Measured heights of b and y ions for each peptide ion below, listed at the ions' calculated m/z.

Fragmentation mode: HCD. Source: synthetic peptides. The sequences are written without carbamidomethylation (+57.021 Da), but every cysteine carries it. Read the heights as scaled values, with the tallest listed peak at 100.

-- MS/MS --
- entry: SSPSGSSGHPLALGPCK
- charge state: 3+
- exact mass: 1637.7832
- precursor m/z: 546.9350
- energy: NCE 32
           m/z  интенсивность      отнесение
--------------------------------------------
       147.113             10             y1
       175.071             23             b2
       307.143              6             y2
       404.196             16             y3
       428.241             42         y8(2+)
       461.218             30             y4
       496.771              5         y9(2+)
       525.282              2        y10(2+)
       568.798              7        y11(2+)
       574.302             15             y5
       612.314              8        y12(2+)
       640.824             47        y13(2+)
       645.339             30             y6
       684.340            100        y14(2+)
       732.867             48        y15(2+)
       758.423              9             y7
       855.476             56             y8
       992.535              3             y9
      1049.556              2            y10
      1136.588              1            y11

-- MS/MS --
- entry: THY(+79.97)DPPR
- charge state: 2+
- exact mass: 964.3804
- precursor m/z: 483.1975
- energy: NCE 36
           m/z  интенсивность      отнесение
--------------------------------------------
       175.119             33             y1
       239.114             37             b2
       272.172              9             y2
       369.224            100             y3
       432.674              4         y6(2+)
       482.144              8             b3
       597.170             14             b4
       727.281              4             y5

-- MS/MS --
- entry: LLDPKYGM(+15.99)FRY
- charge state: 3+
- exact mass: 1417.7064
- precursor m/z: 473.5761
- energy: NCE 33
           m/z  интенсивность      отнесение
--------------------------------------------
       182.081              3             y1
       227.175              9             b2
       338.182              2             y2
       342.202              4             b3
       485.251              2             y3
       490.737             15         y7(2+)
       539.263            100         y8(2+)
       596.776              5         y9(2+)
       632.286              2             y4
       653.318              3        y10(2+)
       689.308             24             y5
       852.371             49             y6
       980.466              9             y7
      1077.519              2             y8

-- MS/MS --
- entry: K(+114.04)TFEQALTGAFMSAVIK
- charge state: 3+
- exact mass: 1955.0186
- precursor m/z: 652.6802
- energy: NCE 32
           m/z  интенсивность      отнесение
--------------------------------------------
       147.113             18             y1
       260.197             13             y2
       344.193              8             b2
       359.265             11             y3
       374.685             14         b5(2+)
       398.225             10         y7(2+)
       410.203             13         b6(2+)
       430.302              9             y4
       517.269             14         b8(2+)
       517.334             28             y5
       545.780              5         b9(2+)
       620.304             14             b4
       648.375             51             y6
       748.362             31             b5
       795.443             75             y7
       819.400            100             b6
       866.480             33             y8
       923.502             82             y9
       932.484             24             b7
      1024.550             78            y10
      1137.634             11            y11
      1161.590              6            b10

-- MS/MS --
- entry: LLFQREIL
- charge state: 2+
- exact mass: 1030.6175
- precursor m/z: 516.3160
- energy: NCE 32
           m/z  интенсивность      отнесение
--------------------------------------------
       132.102              9             y1
       227.175             17             b2
       394.227              2         b6(2+)
       403.232              2         y6(2+)
       530.330              5             y4
       658.388             17             y5
       787.446             19             b6
       805.457            100             y6
       900.530              6             b7
       918.541             22             y7

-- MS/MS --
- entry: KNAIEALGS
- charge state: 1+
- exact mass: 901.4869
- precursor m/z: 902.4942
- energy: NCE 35
           m/z  интенсивность      отнесение
--------------------------------------------
       163.071              2             y2
       243.145             44             b2
       276.155              6             y3
       314.182            100             b3
       347.193              3             y4
       427.266             72             b4
       556.309             49             b5
       589.319              3             y6
       627.346             91             b6
       740.430             55             b7
       797.452             13             b8

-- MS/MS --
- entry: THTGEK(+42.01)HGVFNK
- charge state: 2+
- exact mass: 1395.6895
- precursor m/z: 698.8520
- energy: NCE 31
           m/z  интенсивность      отнесение
--------------------------------------------
       147.113              8             y1
       239.114            100             b2
       261.156             19             y2
       340.162             18             b3
       408.224             18             y3
       445.709              5         b8(2+)
       495.244              7         b9(2+)
       507.293              2             y4
       526.226              3             b5
       564.314             17             y5
       568.778              2        b10(2+)
       579.799              6        y10(2+)
       625.799              6        b11(2+)
       648.328             18        y11(2+)
       696.331              7             b6
       701.373             16             y6
       833.390              7             b7
       871.478             10             y7
       890.411              7             b8
       989.480             12             b9
      1057.542             27             y9
      1136.548              7            b10
      1158.590             61            y10
      1250.591              3            b11

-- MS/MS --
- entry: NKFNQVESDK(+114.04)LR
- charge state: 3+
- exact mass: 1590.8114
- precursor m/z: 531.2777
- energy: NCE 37
           m/z  интенсивность      отнесение
--------------------------------------------
       175.119             27             y1
       243.145             12             b2
       252.632              7         b4(2+)
       288.203             14             y2
       316.661              5         b5(2+)
       390.214              9             b3
       504.257             15             b4
       530.341             36             y3
       632.315             29             b5
       645.368             30             y4
       731.383              8             b6
       732.400             94             y5
       861.442            100             y6
       960.511             18             y7
      1088.569              4             y8

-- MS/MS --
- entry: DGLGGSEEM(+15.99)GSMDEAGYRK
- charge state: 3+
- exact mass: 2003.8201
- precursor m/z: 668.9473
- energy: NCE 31
           m/z  интенсивность      отнесение
--------------------------------------------
       147.113              3             y1
       173.056              9             b2
       286.140             11             b3
       297.672              2         y5(2+)
       303.214              3             y2
       343.161              4             b4
       419.706              1         y7(2+)
       485.227              2         y8(2+)
       523.299             11             y4
       528.743              1         y9(2+)
       557.253              5        y10(2+)
       594.336             11             y5
       630.771              9        y11(2+)
       695.292              9        y12(2+)
       723.378             12             y6
       759.814              8        y13(2+)
       803.330             11        y14(2+)
       831.840             22        y15(2+)
       838.405             11             y7
       860.351            100        y16(2+)
       916.893              3        y17(2+)
       969.446              8             y8
      1056.478              4             y9
      1113.499             16            y10
      1260.535              5            y11
      1389.577              3            y12

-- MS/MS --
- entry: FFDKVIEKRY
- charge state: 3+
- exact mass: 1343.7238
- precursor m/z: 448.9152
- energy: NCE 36
           m/z  интенсивность      отнесение
--------------------------------------------
       182.081              3             y1
       295.144              1             b2
       338.182              7             y2
       354.706              1         y5(2+)
       404.240              2         y6(2+)
       410.171              2             b3
       466.277             43             y3
       468.287             10         y7(2+)
       525.801              8         y8(2+)
       538.266              2             b4
       595.320             45             y4
       599.335              6         y9(2+)
       637.334              5             b5
       708.404            100             y5
       807.472             72             y6
       935.567             11             y7
      1050.594              6             y8

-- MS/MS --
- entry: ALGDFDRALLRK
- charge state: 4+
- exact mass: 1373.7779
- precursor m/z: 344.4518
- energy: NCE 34
           m/z  интенсивность      отнесение
--------------------------------------------
       147.113             12             y1
       185.128              9             b2
       303.214              6             y2
       340.210              4         y8(3+)
       378.764             39         y6(2+)
       416.298             23             y3
       436.277             56         y7(2+)
       509.811            100         y8(2+)
       529.382             11             y4
       567.325             18         y9(2+)
       595.836             37        y10(2+)
       600.419             16             y5
       775.373              3             b7